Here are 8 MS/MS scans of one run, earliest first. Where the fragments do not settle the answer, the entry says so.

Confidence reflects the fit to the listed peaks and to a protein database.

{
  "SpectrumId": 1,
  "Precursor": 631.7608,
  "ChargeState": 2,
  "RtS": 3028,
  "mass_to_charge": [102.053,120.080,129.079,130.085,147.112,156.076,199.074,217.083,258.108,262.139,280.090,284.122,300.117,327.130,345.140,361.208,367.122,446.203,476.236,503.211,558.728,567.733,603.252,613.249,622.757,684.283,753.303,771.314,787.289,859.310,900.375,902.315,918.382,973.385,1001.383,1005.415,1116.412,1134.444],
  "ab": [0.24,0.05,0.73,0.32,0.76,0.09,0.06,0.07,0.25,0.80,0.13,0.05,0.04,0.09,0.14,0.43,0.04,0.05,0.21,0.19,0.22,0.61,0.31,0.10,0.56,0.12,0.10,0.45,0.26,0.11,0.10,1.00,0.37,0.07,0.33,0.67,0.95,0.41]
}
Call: GAESFSADDVDK, carrying a sodium ion in place of a proton (+21.982 Da) at an undetermined site (confidence 0.90)
Protein's organism: Heligmosomoides polygyrus
Annotation: b9 at 902.315, b11 at 1116.412, y2 at 262.139, y1 at 147.112, y9 at 1005.415, y10²⁺ at 567.733, precursor-H2O²⁺ at 622.757, y7 at 771.314, y3 at 361.208, y8 at 918.382, b10 at 1001.383, y1-NH3 at 130.085, y11²⁺ at 603.252, b8 at 787.289, b3 at 258.108, y10-H2O²⁺ at 558.728, y4 at 476.236, y9²⁺ at 503.211, b4 at 345.140, y6 at 684.283, y7-H2O at 753.303, y8-H2O at 900.375, y5 at 613.249, b4-H2O at 327.130, a10 at 973.385, int ES at 217.083, imm F at 120.080

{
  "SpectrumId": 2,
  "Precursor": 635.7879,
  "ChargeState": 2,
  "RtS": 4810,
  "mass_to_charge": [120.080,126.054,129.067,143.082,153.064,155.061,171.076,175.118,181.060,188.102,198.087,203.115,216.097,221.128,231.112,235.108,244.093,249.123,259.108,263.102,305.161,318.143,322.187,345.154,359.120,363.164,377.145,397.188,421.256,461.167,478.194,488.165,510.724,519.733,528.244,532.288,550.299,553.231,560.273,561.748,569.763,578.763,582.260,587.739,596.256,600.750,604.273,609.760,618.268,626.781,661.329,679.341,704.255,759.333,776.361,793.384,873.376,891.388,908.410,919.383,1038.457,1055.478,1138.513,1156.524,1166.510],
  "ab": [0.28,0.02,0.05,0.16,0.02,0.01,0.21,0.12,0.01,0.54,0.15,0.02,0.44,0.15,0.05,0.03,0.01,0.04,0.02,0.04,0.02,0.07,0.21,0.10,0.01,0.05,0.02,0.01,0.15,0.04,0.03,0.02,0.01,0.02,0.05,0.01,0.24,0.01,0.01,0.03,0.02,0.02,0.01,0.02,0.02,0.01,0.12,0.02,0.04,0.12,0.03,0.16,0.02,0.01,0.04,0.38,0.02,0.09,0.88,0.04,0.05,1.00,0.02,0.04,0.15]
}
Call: NTFDNEEVFR (confidence 0.99)
Modified residues: none
Chemical formula: C55H79N15O20
Monoisotopic mass: 1269.5626 Da
Cleavages seen: 9 of 9
Protein's organism: Heligmosomoides polygyrus
Termini: one end was not made by the enzyme
Order not shown by the fragments: none
Annotation: y8 at 1055.478, y7 at 908.410, a2 at 188.102, b2 at 216.097, y6 at 793.384, imm F at 120.080, y4 at 550.299, y2 at 322.187, y5 at 679.341, int TF-CO at 221.128, y3 at 421.256, b2-H2O at 198.087, y1 at 175.118, precursor-H2O²⁺ at 626.781, b3-H2O at 345.154, y7-NH3 at 891.388, b3 at 363.164, int TF-H2O at 231.112, y8-NH3 at 1038.457, y8²⁺ at 528.244, int TF at 249.123, y9 at 1156.524, int FD at 263.102, y6-NH3 at 776.361, b4-NH3 at 461.167, y5-H2O at 661.329, b4 at 478.194, int FD-CO at 235.108, y9-H2O²⁺ at 569.763, y2-NH3 at 305.161, b6-NH3 at 704.255, y8-NH3²⁺ at 519.733, int DNEE at 488.165, y9²⁺ at 578.763, y9-H2O at 1138.513, int FDN at 377.145, y4-H2O at 532.288, int NE at 244.093, int DNE at 359.120

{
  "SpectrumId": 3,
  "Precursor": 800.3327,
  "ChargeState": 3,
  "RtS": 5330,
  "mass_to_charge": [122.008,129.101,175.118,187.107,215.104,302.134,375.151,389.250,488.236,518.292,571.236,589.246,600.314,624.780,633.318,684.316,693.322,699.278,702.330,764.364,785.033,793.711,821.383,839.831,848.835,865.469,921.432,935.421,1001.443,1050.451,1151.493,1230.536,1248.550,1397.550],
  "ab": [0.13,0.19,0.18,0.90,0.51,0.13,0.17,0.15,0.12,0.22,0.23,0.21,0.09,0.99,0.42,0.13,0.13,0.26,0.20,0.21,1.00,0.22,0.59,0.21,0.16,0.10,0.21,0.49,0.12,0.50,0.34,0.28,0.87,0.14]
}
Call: DVSGTEIQGNC[Methylthio]PTDNGMDETIR with an M+1 precursor (confidence 0.55); else DVSGTEIQGN[Deamidated]C[Methylthio]PTDNGMDETIR (confidence 0.30); else DVSGTEIQ[Deamidated]GNC[Methylthio]PTDNGMDETIR (confidence 0.05)
A deamidated peptide is hard to tell from a heavier isotope of the unmodified one.
Protein's organism: Heligmosomoides polygyrus
Annotation for the leading candidate: y11²⁺ at 624.780, a2 at 187.107, y11 at 1248.550, y7 at 821.383, b2 at 215.104, y9 at 1050.451, y8 at 935.421, y5 at 633.318, y10 at 1151.493, y11-H2O at 1230.536, y12²⁺ at 699.278, b6-H2O at 571.236, y4 at 518.292, b6 at 589.246, y15-H2O²⁺ at 839.831, y6 at 764.364, b7 at 702.330, y1 at 175.118, int SGTE at 375.151, y15²⁺ at 848.835, y3 at 389.250, y12 at 1397.550, b3 at 302.134, b7-H2O at 684.316, b10 at 1001.443

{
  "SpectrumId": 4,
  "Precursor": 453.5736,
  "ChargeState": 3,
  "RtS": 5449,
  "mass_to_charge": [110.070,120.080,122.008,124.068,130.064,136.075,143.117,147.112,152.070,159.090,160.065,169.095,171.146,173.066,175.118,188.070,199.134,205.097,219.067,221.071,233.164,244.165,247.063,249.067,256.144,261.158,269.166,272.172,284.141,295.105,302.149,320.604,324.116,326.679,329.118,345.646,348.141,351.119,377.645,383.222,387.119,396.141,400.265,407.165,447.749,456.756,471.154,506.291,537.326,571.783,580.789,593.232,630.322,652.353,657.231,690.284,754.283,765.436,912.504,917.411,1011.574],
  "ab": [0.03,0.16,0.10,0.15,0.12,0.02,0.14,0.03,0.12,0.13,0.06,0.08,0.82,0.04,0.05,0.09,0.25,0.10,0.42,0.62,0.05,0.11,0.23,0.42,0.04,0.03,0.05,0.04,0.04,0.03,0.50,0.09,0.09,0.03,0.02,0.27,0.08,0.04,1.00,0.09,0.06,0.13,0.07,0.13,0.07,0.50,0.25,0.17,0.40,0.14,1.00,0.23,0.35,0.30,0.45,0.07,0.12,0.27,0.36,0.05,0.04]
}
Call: none found

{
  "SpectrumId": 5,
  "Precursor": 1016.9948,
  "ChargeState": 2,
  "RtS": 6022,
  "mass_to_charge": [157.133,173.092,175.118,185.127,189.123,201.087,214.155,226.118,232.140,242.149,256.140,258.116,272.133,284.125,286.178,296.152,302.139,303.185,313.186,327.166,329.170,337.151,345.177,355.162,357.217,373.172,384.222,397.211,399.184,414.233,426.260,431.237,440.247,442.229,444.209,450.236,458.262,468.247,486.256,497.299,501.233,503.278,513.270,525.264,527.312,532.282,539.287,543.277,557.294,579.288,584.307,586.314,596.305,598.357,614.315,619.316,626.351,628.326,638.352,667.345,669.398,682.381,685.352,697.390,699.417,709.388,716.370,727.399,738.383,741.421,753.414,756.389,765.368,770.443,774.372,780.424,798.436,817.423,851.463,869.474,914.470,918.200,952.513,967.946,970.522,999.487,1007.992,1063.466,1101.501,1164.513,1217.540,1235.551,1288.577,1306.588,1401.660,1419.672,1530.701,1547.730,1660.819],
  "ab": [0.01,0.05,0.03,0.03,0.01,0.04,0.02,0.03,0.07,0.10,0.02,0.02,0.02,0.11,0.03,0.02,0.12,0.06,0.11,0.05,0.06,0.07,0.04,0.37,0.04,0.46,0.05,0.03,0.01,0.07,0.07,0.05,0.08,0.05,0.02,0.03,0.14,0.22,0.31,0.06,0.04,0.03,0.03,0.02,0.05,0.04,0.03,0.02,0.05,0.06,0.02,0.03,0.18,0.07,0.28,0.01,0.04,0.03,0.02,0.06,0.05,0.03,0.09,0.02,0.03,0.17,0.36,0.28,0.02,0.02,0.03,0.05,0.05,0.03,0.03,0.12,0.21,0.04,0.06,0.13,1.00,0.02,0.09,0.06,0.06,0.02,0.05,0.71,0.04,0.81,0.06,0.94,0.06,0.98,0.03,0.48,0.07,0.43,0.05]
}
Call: EATAIQLAATC[Methylthio]PTPSTQAGR (confidence 0.99)
Modified residues: methylthio (MMTS) blocking on C11
Chemical formula: C83H141N25O30S2
Monoisotopic mass: 2031.9718 Da
Cleavages seen: 16 of 19
Termini: one end was not made by the enzyme
Order not shown by the fragments: E1-A2, T3-A4, Q17-A18
Annotation: y9 at 914.470, y13 at 1306.588, y12 at 1235.551, y11 at 1164.513, y10 at 1063.466, y14 at 1419.672, b4 at 373.172, y15 at 1547.730, b4-H2O at 355.162, y7 at 716.370, b5 at 486.256, b6 at 614.315, b7 at 727.399, b5-H2O at 468.247, b8 at 798.436, b6-H2O at 596.305, b7-H2O at 709.388, a5 at 458.262, b9 at 869.474, b8-H2O at 780.424, int AIQ at 313.186, b3-H2O at 284.125, int IQ at 242.149, b10-H2O at 952.513, y2 at 232.140, int TAIQ at 414.233, y15-NH3 at 1530.701, y13-H2O at 1288.577, b10 at 970.522, y12-H2O at 1217.540, b9-H2O at 851.463, y16 at 1660.819, y15-H2O²⁺ at 765.368, int QLAA at 384.222, precursor-H2O²⁺ at 1007.992, y4 at 431.237, a2 at 173.092, y8 at 817.423, b11-H2O at 1101.501, b2 at 201.087, a4 at 345.177, y5 at 532.282, y1 at 175.118, int TAI at 286.178, y15²⁺ at 774.372, a8 at 770.443, y14-H2O at 1401.660, int AI at 185.127, int IQ-CO at 214.155, y6 at 619.316, int AI-CO at 157.133

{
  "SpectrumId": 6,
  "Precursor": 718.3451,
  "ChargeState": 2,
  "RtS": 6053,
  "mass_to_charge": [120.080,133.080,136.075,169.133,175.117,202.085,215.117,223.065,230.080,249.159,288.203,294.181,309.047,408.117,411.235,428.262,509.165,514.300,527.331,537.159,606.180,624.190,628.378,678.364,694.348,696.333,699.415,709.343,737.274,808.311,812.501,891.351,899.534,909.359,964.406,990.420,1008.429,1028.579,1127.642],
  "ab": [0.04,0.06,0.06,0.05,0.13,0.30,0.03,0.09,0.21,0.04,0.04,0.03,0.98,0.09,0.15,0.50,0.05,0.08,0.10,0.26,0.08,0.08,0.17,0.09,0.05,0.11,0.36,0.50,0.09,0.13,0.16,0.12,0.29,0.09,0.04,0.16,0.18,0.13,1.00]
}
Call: unassigned

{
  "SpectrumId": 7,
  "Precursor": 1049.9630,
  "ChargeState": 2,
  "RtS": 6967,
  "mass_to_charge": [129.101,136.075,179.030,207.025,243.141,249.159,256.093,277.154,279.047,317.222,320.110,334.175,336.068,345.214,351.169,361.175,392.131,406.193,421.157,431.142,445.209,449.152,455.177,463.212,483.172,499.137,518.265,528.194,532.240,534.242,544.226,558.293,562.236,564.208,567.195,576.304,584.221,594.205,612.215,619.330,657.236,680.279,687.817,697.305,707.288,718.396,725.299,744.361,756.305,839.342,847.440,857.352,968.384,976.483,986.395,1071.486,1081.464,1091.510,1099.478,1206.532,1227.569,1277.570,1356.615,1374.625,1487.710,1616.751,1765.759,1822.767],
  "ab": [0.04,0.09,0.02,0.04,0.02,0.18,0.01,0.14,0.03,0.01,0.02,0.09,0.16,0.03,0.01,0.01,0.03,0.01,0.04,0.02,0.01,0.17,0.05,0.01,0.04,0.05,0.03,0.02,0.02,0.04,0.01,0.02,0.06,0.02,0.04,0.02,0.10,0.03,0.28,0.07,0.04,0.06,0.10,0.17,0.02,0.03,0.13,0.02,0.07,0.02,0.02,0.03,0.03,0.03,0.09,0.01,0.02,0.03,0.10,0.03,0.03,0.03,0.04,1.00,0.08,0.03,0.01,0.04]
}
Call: YLGC[Methylthio]EIPADDEEVTEIKE (confidence 0.99)
Modified residues: methylthio (MMTS) blocking on C4
Chemical formula: C89H139N19O35S2
Monoisotopic mass: 2097.9122 Da
Cleavages seen: 12 of 17
Protein's organism: Heligmosomoides polygyrus
Termini: one end was not made by the enzyme
Order not shown by the fragments: Y1-L2, T14-E18
Annotation: y12 at 1374.625, b5 at 612.215, a2 at 249.159, int LGC[Methylthio]E at 449.152, a6 at 697.305, int GC[Methylthio]E at 336.068, b2 at 277.154, b6 at 725.299, y12²⁺ at 687.817, a5 at 584.221, b3 at 334.175, imm Y at 136.075, y13 at 1487.710, y5 at 619.330, a4 at 455.177, int GC[Methylthio] at 207.025, int PADDEE at 657.236, y16 at 1822.767, b4 at 483.172, y12-H2O at 1356.615, y11 at 1277.570, int C[Methylthio]E at 279.047, y6 at 718.396, b5-H2O at 594.205, y10 at 1206.532, y9 at 1091.510, int C[Methylthio]EI at 392.131, y8 at 976.483, y14 at 1616.751, y13²⁺ at 744.361, b6-H2O at 707.288, y7 at 847.440, int ADDE at 431.142, int GC[Methylthio]-CO at 179.030, int PADDE at 528.194, int LGC[Methylthio] at 320.110, y15 at 1765.759

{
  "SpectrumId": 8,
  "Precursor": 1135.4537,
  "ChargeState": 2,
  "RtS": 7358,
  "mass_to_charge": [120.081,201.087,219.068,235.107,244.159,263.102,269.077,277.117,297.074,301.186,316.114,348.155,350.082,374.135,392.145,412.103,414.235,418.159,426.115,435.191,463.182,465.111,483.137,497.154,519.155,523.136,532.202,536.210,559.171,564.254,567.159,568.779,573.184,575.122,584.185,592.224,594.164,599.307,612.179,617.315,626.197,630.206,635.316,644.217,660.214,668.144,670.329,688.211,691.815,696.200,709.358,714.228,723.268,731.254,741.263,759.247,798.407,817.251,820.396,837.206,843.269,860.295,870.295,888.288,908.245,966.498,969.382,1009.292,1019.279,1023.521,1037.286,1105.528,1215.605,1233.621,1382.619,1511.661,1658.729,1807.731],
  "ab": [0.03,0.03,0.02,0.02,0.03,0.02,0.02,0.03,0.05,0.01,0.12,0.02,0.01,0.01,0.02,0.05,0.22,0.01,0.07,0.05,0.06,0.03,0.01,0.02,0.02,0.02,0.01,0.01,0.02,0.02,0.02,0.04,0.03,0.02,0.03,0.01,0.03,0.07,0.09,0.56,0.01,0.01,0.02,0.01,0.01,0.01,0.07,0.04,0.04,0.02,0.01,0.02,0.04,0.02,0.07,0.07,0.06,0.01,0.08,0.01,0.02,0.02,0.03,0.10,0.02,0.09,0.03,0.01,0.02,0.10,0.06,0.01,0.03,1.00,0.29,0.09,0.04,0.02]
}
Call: AEDFC[Methylthio]FEC[Methylthio]PP[Oxidation]GPAGAAGQP[Oxidation]GPK (confidence 0.70)
Annotation: y14 at 1233.621, y14²⁺ at 617.315, y15 at 1382.619, y4 at 414.235, b3 at 316.114, y12 at 1023.521, b7 at 888.288, b5 at 612.179, y11 at 966.498, y16 at 1511.661, int C[Methylthio]FE at 426.115, b6 at 759.247, y9 at 798.407, b4 at 463.182, b8 at 1037.286, int DFC[Methylthio] at 412.103, int FC[Methylthio] at 297.074, y15²⁺ at 691.815, y17 at 1658.729, int FE at 277.117, b2 at 201.087, imm F at 120.081, a5 at 584.185, int FC[Methylthio]FE at 573.184, y19-NH3²⁺ at 969.382, b5-H2O at 594.164, a6 at 731.254, int FC[Methylthio]-CO at 269.077, int DF at 263.102, a7 at 860.295, int DFC[Methylthio]F at 559.171, y18 at 1807.731, b8-H2O at 1019.279, int EDF at 392.145, int DF-CO at 235.107, a8 at 1009.292, y3 at 301.186, int EDF-H2O at 374.135

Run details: Source species: Heligmosomoides polygyrus bakeri. Sample conditions: material: excretory-secretory products; time: L4 stage (6 days post infection). Cleavage enzyme: trypsin. Acquisition instrument: LTQ Orbitrap Elite.